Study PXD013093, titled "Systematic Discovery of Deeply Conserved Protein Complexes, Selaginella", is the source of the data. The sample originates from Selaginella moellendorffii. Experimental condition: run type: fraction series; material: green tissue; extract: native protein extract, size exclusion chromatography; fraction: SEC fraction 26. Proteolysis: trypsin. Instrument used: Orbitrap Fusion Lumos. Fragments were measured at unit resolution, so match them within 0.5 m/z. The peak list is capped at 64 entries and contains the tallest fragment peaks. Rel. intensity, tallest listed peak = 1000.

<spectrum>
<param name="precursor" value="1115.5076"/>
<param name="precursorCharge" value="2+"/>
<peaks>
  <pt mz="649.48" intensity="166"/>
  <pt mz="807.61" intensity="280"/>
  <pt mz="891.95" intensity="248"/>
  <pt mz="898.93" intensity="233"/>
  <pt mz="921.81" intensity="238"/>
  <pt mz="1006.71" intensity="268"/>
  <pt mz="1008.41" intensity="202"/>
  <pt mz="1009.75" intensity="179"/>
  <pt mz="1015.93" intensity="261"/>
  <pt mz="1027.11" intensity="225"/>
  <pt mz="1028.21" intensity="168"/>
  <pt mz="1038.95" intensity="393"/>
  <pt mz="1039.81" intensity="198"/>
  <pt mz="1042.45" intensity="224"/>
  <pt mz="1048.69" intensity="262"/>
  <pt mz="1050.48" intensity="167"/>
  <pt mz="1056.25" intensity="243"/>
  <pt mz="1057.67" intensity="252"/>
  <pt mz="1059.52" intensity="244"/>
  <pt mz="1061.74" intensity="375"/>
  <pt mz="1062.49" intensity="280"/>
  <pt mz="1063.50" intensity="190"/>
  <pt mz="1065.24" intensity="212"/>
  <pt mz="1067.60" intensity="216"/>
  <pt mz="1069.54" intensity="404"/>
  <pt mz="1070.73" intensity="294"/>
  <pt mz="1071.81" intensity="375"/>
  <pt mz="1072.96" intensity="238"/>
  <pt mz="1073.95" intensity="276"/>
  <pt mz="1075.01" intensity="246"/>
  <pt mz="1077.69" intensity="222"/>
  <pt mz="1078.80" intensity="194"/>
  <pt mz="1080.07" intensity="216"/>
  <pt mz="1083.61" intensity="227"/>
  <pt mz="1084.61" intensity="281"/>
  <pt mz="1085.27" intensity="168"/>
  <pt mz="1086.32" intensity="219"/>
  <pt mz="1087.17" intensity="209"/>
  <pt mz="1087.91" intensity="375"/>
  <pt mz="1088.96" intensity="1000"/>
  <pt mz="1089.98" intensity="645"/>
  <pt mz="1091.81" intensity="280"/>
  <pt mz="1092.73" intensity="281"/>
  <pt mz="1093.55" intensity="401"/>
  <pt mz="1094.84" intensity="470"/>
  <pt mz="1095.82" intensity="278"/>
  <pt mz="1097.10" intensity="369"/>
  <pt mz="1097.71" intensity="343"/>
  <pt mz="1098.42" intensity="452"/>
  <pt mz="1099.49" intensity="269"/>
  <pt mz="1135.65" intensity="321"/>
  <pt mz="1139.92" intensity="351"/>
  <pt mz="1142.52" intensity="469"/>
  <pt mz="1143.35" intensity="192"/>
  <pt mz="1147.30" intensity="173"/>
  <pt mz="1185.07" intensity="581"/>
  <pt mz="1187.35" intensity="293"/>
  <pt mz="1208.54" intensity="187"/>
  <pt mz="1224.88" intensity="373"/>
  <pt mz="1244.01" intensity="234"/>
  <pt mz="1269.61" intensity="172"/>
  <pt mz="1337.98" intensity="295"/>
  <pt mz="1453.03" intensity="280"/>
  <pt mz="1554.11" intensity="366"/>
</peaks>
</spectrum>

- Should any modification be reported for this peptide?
  Modifications to report: none.

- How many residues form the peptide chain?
  A total of 20 residues.

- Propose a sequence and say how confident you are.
  DSMLMVTDLDSTNGTFVNNR
Conf.: confident, 99%

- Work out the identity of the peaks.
  1224.88 is y11, 1554.11 is y14, 1337.98 is y12, 1092.73 is y10-NH3, 807.61 is y7, 1091.81 is y10-H2O, 1453.03 is y13, 1006.71 is b9, 921.81 is y8, 649.48 is y5 or a6

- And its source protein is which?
  FHA domain-containing protein (SELMODRAFT_446054, D8SNC8), residues 283 to 302; it is shared, with other genes numbering 1.